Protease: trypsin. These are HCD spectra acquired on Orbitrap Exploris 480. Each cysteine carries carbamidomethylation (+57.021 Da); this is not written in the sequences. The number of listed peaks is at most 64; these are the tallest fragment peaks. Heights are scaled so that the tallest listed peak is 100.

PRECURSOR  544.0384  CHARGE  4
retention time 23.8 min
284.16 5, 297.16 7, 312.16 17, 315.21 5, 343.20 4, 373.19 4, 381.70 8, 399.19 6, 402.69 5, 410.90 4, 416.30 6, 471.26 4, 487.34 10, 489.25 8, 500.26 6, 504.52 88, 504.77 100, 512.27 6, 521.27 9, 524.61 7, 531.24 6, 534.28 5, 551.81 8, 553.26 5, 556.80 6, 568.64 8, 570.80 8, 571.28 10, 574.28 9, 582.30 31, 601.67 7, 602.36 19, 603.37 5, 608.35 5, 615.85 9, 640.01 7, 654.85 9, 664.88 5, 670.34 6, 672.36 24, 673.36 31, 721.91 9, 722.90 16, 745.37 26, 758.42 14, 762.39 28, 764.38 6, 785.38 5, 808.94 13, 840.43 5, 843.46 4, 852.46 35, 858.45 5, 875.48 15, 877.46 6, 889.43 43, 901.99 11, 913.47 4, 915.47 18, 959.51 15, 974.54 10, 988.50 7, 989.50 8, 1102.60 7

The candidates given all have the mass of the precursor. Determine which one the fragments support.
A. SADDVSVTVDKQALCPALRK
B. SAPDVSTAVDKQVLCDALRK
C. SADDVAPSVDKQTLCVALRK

B

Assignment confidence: 99%
Annotation: 312.16 [internal PDV] | 343.20 [internal VDK] | 373.19 [y6-NH3^2+] | 381.70 [y6^2+] | 399.19 [internal PDVS] | 410.90 [y10^3+] | 416.30 [y3] | 471.26 [internal VDKQ] | 487.34 [y4] | 504.52 [y18^4+] | 504.77 [y18^4+ iso1] | 551.81 [y9^2+] | 568.64 [y15^3+] | 601.67 [y16^3+] | 602.36 [y5] | 615.85 [y10^2+] | 640.01 [y17^3+] | 672.36 [y18^3+] | 673.36 [y11^2+] | 722.90 [y12^2+] | 745.37 [y6-NH3] | 758.42 [y13^2+] | 762.39 [y6] | 808.94 [y14^2+] | 843.46 [y15-H2O^2+] | 852.46 [y15^2+] | 858.45 [y7-NH3] | 875.48 [y7] | 901.99 [y16^2+] | 959.51 [y17^2+] | 974.54 [y8] | 1102.60 [y9]